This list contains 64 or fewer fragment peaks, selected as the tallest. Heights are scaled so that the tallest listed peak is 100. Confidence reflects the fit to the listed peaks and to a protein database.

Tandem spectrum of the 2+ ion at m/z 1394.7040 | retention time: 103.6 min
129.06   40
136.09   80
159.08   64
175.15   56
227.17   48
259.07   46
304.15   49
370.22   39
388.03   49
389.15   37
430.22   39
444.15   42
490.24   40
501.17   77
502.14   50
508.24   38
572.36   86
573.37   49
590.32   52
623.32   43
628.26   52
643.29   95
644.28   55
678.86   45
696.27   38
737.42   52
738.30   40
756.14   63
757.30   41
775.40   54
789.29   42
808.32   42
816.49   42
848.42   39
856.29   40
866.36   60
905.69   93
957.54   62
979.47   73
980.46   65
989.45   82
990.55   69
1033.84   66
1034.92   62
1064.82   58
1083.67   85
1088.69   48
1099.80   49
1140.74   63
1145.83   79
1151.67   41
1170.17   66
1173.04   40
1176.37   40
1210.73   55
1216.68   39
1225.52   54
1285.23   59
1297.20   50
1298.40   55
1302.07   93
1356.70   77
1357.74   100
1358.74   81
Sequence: ASYWDVSGLPLLSSSHVTLGEWVER, confident
Chemical formula: C127H190N32O39
Theoretical neutral mass: 2787.3868 Da
Mass error: +2.4 ppm
Intensity explained: 24%
Backbone bonds with an ion: 10 of 24
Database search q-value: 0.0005
Observed mass: 2787.393 Da
Order not fixed by the main ion series: A1-W4, V6-G8, P10-S15, T18-L19, G20-V23
Annotated peaks: y16(2+) (905.69), y20(2+) (1083.67), y8 (989.45), imm Y (136.09), b9 (979.47), b8 (866.36), y1 (175.15), y10 (1225.52), y6 (775.40), y2 (304.15), y9 (1088.69), b5 (623.32), b4-H2O (490.24), b4 (508.24)

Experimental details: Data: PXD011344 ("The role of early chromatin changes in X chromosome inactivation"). Sample source (organism): Mus musculus. Recorded for this sample: strain: TX1072 female embryonic stem cell line or derived clone; material: embryonic stem cell nuclear extract; extract: anti-FLAG immunoprecipitation, on-bead digest. Proteins were cut into peptides with trypsin. Tandem mass spectra were obtained on Orbitrap Fusion by means of HCD fragmentation. Fragments were measured at unit resolution, so match them within 0.5 m/z.